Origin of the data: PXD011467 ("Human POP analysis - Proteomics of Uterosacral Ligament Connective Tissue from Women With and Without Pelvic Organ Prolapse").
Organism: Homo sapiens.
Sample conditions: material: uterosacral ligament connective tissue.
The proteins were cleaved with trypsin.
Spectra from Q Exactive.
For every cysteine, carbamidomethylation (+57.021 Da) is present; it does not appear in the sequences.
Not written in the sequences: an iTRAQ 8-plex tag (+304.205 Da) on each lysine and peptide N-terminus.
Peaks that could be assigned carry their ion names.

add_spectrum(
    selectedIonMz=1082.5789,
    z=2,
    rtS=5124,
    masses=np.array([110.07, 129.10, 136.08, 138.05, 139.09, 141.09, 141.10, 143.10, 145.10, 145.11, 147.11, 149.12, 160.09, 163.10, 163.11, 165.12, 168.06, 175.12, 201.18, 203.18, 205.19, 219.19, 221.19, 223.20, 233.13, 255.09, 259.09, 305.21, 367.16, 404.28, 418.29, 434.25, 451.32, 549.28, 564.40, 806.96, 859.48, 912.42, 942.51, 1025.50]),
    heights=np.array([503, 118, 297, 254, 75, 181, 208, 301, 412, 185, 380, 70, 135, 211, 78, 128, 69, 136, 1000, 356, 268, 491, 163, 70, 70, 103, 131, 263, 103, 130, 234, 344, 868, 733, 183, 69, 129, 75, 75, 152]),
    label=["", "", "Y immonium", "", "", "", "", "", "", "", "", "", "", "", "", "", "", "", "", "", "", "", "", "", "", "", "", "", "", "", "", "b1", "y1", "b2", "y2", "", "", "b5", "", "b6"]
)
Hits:
1. EN[Deamidated]YAELLEDAFLK, probability 0.99
Modified residues: deamidation on N2
Precursor error: -5.9 ppm
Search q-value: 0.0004
Source protein: Collagen alpha-1(VI) chain (COL6A1, P12109)
Measured neutral mass: 2163.143 Da